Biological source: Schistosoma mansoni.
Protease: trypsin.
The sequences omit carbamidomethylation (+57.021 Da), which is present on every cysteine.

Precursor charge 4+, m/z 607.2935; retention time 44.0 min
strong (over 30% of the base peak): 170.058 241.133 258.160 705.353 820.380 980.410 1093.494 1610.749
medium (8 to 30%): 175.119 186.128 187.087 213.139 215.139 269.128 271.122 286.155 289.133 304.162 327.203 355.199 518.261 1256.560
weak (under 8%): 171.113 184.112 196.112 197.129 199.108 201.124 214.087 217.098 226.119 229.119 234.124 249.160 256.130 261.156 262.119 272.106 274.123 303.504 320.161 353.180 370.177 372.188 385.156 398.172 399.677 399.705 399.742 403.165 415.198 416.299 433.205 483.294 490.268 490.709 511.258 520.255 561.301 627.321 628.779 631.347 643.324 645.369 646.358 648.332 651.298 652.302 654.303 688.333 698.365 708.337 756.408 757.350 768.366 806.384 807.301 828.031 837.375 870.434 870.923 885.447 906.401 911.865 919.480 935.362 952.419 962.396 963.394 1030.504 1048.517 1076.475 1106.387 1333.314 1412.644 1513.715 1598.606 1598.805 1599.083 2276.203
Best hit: WVEICKPTGVYICDGSKEER
Assignment confidence: 99%
Next best: n/a
Elemental formula: C105H164N28O34S2; Monoisotopic mass: 2425.1406 Da; Precursor mass error: +1.8 ppm; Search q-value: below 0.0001; Protein: phosphoenolpyruvate carboxykinase (GTP) (G4V721); Protein positions: 35-54
Peak assignments:
171.113 → int PT-CO
175.119 → y1
199.108 → int PT
201.124 → int VE-CO
229.119 → int VE
256.130 → int PTG
258.160 → a2
274.123 → int IC
286.155 → b2
289.133 → int CK
304.162 → y2
320.161 → int GVY
327.203 → int KPT
353.180 → y6²⁺
355.199 → int PTGV
385.156 → int EIC-H2O
399.705 → b6-H2O²⁺
403.165 → int EIC
415.198 → b3
433.205 → y3
490.709 → y8²⁺
518.261 → int PTGVY
561.301 → y4
628.779 → y10²⁺
631.347 → int PTGVYI
648.332 → y5
688.333 → y6-NH3
705.353 → y6
708.337 → b18³⁺
757.350 → y13²⁺
820.380 → y7
962.396 → y8-H2O
980.410 → y8
1076.475 → y9-NH3
1093.494 → y9
1256.560 → y10
1412.644 → y12
1610.749 → y14